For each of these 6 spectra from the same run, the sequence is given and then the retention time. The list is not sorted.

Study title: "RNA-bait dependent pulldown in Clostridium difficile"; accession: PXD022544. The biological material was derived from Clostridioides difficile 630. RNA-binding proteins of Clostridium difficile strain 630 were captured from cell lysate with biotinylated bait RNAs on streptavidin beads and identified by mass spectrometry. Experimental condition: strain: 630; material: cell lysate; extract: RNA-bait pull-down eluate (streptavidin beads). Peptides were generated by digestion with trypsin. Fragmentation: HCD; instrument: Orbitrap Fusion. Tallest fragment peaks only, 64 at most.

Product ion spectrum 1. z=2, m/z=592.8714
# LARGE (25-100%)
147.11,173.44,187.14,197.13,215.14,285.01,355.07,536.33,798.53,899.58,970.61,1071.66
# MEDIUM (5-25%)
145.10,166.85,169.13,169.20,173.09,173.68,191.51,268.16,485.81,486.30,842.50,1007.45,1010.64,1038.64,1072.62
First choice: ITATTVRVPVK (confident)
Fragment ions: y1 (147.11) | y7 (798.53) | y8 (899.58) | y9 (970.61) | y9++ (485.81) | y10 (1071.66) | y10++ (536.33) | b2 (215.14) | b8 (842.50) | b10 (1038.64) | b2-H2O (197.13) | b3-H2O (268.16) | a2 (187.14) | a10 (1010.64) | TA-CO internal (145.10) | TA internal (173.09)
tR = 22.6 min

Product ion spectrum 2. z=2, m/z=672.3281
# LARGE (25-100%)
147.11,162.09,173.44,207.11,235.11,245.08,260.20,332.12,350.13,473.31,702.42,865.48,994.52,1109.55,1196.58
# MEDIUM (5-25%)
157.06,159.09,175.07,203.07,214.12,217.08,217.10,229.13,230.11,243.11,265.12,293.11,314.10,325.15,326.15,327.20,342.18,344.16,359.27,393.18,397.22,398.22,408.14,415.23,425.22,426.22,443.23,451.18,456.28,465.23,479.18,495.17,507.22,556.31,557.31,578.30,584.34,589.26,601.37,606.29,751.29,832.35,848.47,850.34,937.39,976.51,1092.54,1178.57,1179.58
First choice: FSDEYTQNVLK (confident)
Fragment ions: y1 (147.11) | y2 (260.20) | y3 (359.27) | y4 (473.31) | y5 (601.37) | y6 (702.42) | y7 (865.48) | y8 (994.52) | y9 (1109.55) | y10 (1196.58) | b2 (235.11) | b3 (350.13) | b4 (479.18) | y4-NH3 (456.28) | y5-NH3 (584.34) | y8-H2O (976.51) | y10-H2O (1178.57) | b2-H2O (217.10) | a2 (207.11) | a4 (451.18) | SD-CO internal (175.07) | SD internal (203.07) | NV internal (214.12) | DE-CO internal (217.08) | TQ internal (230.11) | QN internal (243.11) | DE internal (245.08) | YT internal (265.12) | EY internal (293.11) | TQN-H2O internal (326.15) | NVL internal (327.20) | QNV internal (342.18) | TQN internal (344.16) | YTQ internal (393.18) | DEY internal (408.14) | TQNV internal (443.23) | SDEY internal (495.17) | YTQN internal (507.22) | y10-H2O isotope (1179.58)
tR = 26.3 min

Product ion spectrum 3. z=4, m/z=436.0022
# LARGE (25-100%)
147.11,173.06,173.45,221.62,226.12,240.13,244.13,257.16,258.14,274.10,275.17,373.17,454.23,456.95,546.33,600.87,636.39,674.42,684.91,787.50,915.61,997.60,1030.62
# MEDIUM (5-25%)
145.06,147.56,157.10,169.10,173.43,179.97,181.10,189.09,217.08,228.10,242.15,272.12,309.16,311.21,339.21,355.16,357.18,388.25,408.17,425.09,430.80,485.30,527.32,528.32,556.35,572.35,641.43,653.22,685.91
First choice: VGDTPAGIDKLKGTIQK (confident)
Fragment ions: y1 (147.11) | y2 (275.17) | y3 (388.25) | y5 (546.33) | y6 (674.42) | y7 (787.50) | y9 (1030.62) | y10++ (572.35) | y11++ (600.87) | y12++ (636.39) | y13++ (684.91) | y13+++ (456.95) | b2 (157.10) | b3 (272.12) | b4 (373.17) | y2-H2O (257.16) | y2-NH3 (258.14) | y5-H2O (528.32) | b4-H2O (355.16) | a3 (244.13) | GD-CO internal (145.06) | PA internal (169.10) | GD internal (173.06) | DT-CO internal (189.09) | DT internal (217.08) | PAG internal (226.12) | IQ internal (242.15) | GDT internal (274.10) | AGID internal (357.18) | PAGID internal (454.23)
tR = 23.6 min

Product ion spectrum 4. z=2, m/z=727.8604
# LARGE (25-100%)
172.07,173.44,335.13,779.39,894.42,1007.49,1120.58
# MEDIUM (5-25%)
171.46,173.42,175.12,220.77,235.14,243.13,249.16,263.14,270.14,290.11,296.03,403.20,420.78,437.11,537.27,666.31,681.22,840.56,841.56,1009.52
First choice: GNYILDLESTSSR (confident)
Fragment ions: y1 (175.12) | y5 (537.27) | y6 (666.31) | y7 (779.39) | y8 (894.42) | y9 (1007.49) | y10 (1120.58) | b2 (172.07) | b3 (335.13) | LE internal (243.13)
tR = 30.4 min

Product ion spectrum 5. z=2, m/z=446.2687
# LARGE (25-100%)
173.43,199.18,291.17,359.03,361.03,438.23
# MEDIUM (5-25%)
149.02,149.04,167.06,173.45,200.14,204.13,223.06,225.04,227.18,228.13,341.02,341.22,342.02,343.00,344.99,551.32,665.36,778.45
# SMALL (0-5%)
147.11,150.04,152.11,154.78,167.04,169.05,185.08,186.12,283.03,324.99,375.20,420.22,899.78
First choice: IINIFSGK (confident)
Fragment ions: y1 (147.11) | y2 (204.13) | y3 (291.17) | y4 (438.23) | y5 (551.32) | y6 (665.36) | y7 (778.45) | b2 (227.18) | b3 (341.22) | y2-H2O (186.12) | y4-H2O (420.22) | a2 (199.18) | NIF internal (375.20)
tR = 30.9 min

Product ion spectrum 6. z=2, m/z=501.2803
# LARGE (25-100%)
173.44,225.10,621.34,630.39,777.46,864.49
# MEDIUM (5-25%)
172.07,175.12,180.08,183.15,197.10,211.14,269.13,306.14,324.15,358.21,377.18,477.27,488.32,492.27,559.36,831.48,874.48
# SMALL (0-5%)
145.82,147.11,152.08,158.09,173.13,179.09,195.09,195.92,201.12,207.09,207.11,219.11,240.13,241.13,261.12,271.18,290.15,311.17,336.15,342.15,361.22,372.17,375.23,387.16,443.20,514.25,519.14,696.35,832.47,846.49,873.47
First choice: HSFAAISLR (confident)
Fragment ions: y1 (175.12) | y3 (375.23) | y4 (488.32) | y5 (559.36) | y6 (630.39) | y7 (777.46) | y8 (864.49) | b2 (225.10) | b3 (372.17) | b4 (443.20) | b5 (514.25) | y1-NH3 (158.09) | y2-NH3 (271.18) | y3-NH3 (358.21) | y8-H2O (846.49) | b2-H2O (207.09) | b7-H2O (696.35) | a2 (197.10) | prec-H2O++ (492.27) | IS-CO internal (173.13) | IS internal (201.12) | FA internal (219.11) | FAA internal (290.15) | SFA internal (306.14) | SFAA internal (377.18)
tR = 25.3 min